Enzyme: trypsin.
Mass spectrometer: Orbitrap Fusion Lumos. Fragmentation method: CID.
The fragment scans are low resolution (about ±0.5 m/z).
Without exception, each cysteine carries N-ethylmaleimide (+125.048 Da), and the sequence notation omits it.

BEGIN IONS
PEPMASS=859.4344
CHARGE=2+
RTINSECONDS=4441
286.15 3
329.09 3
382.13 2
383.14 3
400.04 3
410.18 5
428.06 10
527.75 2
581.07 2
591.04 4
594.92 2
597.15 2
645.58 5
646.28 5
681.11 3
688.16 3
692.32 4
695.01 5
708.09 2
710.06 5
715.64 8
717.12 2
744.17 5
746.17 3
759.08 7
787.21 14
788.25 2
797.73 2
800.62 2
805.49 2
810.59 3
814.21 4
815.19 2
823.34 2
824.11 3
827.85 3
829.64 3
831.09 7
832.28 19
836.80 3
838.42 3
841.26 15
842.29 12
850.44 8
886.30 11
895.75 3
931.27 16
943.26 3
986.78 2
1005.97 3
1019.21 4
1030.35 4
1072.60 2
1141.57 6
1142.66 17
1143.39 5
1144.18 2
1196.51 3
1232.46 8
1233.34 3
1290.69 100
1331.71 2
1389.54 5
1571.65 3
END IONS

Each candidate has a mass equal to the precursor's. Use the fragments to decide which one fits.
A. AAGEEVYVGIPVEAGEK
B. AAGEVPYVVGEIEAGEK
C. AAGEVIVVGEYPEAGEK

Result: B, AAGEVPYVVGEIEAGEK. Match counts for b and y ions: 8 for A, 18 for B and 9 for C.

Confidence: 0.99
Assignments: 1290.69: y12; 832.28: y8; 931.27: y9; 787.21: b8; 886.30: b9; 428.06: b5; 850.44: p-H2O++; 410.18: b5-H2O; 646.28: y6; 1389.54: y13; 814.21: y8-H2O; 1030.35: y10; 943.26: b10; 400.04: a5; 1571.65: b16; 688.16: b7; 329.09: b4; 597.15: y11++